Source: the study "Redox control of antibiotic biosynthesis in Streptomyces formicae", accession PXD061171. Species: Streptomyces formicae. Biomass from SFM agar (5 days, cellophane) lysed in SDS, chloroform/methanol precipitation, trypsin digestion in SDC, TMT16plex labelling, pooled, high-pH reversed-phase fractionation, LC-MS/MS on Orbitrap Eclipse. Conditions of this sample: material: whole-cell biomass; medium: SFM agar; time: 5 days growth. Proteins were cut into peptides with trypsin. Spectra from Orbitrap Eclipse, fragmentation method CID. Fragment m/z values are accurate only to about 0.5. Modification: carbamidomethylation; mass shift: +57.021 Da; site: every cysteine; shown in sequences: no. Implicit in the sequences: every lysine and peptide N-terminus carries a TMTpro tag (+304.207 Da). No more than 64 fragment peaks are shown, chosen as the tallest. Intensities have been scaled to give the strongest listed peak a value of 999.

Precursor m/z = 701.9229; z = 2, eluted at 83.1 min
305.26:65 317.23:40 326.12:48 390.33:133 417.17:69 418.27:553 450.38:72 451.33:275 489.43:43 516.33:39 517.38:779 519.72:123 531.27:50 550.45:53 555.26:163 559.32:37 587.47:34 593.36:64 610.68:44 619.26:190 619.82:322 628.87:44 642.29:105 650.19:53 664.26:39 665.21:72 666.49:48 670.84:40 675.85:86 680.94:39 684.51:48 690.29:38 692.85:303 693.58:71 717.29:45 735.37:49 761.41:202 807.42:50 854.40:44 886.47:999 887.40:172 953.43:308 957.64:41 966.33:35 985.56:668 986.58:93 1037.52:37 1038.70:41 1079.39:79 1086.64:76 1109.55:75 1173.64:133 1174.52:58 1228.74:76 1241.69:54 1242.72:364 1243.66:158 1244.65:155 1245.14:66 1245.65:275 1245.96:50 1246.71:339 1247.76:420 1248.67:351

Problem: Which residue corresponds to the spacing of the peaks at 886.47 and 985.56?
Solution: The separation is 99.09, consistent with valine (V) at residue mass 99.07.

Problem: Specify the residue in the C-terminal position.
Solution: Arginine (R)

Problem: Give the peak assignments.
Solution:
y3 +AAR	317.23
y6 +PVE	642.29
y8 +PF	886.47
y9 +V	985.56
b1 +I	418.27
b2 +V	517.38
b4 +PF	761.41
b6 +PV	957.64
b7 +E	1086.64
b9 +AA	1228.74
a1	390.33
a2	489.43
p-H2O^2+	692.85
y8 M+1	887.40
y9 M+1	986.58

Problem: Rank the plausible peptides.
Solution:
1. IVPFPVEAAR | 0.95

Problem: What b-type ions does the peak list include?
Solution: b1, b2, b4, b6, b7 and b9.

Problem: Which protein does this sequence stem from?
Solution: Tricorn protease homolog (KY5_2665c, A0A291Q885), residues 565 to 574.

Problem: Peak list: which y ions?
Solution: y3, y6, y8 and y9.